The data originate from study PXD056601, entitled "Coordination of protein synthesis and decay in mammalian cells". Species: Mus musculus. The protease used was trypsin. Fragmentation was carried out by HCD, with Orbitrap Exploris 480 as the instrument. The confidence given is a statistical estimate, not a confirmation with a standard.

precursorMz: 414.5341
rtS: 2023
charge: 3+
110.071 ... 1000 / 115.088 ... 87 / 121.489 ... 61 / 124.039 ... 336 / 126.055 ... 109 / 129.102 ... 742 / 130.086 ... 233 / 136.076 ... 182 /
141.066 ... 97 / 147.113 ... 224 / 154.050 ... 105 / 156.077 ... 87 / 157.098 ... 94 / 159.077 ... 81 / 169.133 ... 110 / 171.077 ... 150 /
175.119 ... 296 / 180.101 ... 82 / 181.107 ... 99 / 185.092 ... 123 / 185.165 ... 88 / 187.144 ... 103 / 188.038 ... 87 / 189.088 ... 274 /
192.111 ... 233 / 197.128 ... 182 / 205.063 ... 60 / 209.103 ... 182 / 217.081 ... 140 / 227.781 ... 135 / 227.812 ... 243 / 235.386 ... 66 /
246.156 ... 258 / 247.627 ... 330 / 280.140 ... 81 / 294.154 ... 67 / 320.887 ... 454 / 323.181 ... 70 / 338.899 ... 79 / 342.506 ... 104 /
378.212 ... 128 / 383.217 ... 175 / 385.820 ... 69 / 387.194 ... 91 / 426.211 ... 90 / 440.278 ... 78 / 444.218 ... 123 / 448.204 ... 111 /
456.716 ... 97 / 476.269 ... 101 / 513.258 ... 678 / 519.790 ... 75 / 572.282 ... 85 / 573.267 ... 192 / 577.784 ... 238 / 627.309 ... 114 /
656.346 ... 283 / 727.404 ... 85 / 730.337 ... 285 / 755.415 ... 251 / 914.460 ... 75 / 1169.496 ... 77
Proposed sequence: SELREDEHAR, probability 99%
PTMs: none; Monoisotopic mass: 1240.5796 Da; Explained intensity: 37%; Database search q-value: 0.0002; Species: Mus musculus; Neutral mass: 1240.580 Da
Marked peaks: 110.071 -> H immonium, 175.119 -> y1, 189.088 -> a2, 192.111 -> y3²⁺, 217.081 -> b2, 246.156 -> y2, 247.627 -> y4-H2O²⁺, 383.217 -> y3, 448.204 -> y7-NH3²⁺, 456.716 -> y7²⁺, 513.258 -> y8²⁺, 577.784 -> y9²⁺, 730.337 -> b6